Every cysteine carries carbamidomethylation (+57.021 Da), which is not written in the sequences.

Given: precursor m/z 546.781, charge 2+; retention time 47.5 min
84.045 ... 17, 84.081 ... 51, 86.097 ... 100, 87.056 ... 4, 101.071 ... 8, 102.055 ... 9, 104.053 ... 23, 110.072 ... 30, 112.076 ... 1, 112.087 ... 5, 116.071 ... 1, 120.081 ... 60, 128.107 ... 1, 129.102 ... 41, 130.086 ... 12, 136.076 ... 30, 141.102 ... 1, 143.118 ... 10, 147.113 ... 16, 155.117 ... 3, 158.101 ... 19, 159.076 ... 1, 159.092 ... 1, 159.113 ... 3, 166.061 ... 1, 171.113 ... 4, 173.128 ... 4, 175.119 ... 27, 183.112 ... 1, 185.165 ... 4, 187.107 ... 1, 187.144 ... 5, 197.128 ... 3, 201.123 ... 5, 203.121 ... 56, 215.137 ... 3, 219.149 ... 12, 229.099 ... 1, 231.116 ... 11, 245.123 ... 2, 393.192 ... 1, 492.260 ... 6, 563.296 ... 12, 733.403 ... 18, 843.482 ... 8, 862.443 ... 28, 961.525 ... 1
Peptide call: MVEGLAVMSR
Conf.: very strong, 99%
Not ruled out: n/a
Modifications: none; Molecular formula: C45H81N13O14S2; Bond coverage: 6 of 9; Neutral mass: 1091.547 Da
What each peak is:
- y1, 175.119
- y3, 393.192
- y4, 492.260
- y5, 563.296
- y7, 733.403
- y8, 862.443
- b2, 231.116
- y2-NH3, 245.123
- a2, 203.121
- int(GL-CO), 143.118
- int(GL), 171.113
- Imm-E-H2O, 84.045
- Imm-L/I, 86.097
- Imm-E, 102.055
- Imm-M, 104.053
- Imm-R-NH3, 112.087

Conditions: The sample was obtained from Arabidopsis thaliana. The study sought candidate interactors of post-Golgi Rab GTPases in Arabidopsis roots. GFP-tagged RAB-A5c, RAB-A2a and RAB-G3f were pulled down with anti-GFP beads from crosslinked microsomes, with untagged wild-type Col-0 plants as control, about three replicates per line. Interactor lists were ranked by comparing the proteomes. The sample: strain: Col-0; material: roots; treatment: naphthyl acetic acid; dose: 5 µM; time: 3 days after treatment (17 days growth); medium: 0.3x Murashige and Skoog, 1% sucrose, liquid; extract: anti-GFP co-immunoprecipitation of crosslinked microsomes. Proteins were proteolysed with trypsin. Recorded on Q Exactive.